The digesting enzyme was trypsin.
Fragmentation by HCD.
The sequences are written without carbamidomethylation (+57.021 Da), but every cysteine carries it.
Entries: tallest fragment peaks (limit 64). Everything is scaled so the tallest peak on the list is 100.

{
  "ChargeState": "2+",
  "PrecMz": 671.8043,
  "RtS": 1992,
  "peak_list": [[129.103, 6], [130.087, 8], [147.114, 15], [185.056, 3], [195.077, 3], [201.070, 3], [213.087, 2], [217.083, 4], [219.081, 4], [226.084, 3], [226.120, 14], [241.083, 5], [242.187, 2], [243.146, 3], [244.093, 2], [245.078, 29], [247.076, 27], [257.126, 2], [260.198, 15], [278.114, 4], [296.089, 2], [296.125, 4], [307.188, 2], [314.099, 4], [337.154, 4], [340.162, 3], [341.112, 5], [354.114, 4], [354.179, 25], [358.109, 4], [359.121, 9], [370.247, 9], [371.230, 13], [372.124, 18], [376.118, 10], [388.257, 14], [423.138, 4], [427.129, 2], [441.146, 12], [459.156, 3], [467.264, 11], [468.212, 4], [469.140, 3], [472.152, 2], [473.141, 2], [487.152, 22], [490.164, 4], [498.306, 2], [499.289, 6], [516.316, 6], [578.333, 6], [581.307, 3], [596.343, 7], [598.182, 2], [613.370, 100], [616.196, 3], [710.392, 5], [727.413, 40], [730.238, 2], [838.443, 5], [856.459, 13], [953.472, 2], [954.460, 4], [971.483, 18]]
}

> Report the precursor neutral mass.
The calculation (m/z − 1.00728) × 2 returns 1341.594 Da.

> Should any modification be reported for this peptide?
Yes, the peptide is modified: cyclisation to pyroglutamate on the N-terminus.

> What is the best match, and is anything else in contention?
{"[-17.0265]-QEMDENPQQLK": "99%"}

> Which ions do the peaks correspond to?
y1	147.114
y2	260.198
y3	388.257
y4	516.316
y5	613.370
y5^2	307.188
y6	727.413
y7	856.459
y8	971.483
b2	241.083
b3	372.124
b4	487.152
b5	616.196
b6	730.238
y1-H2O	129.103
y1-NH3	130.087
y2-H2O	242.187
y3-H2O	370.247
y3-NH3	371.230
y4-H2O	498.306
y4-NH3	499.289
y5-NH3	596.343
y6-NH3	710.392
y7-H2O	838.443
y8-H2O	953.472
y8-NH3	954.460
b3-H2O	354.114
b4-H2O	469.140
b5-H2O	598.182
a2	213.087
a4	459.156
internal-DE-CO	217.083
internal-MD-CO	219.081
internal-EN-H2O	226.084
internal-PQ	226.120
internal-EN	244.093
internal-DE	245.078
internal-MD	247.076
internal-QQ	257.126
internal-NPQ	340.162
internal-DEN-H2O	341.112
internal-PQQ	354.179
internal-EMD-H2O	358.109
internal-DEN	359.121
internal-EMD	376.118
internal-PQQL	467.264
internal-MDEN	490.164

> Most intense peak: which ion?
The peak at m/z 613.370 is the ion y5, which here means the last 5 residues (PQQLK), charge 1+.

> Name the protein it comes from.
B-cell antigen receptor complex-associated protein beta chain (CD79B, P40259), residues 80 to 90.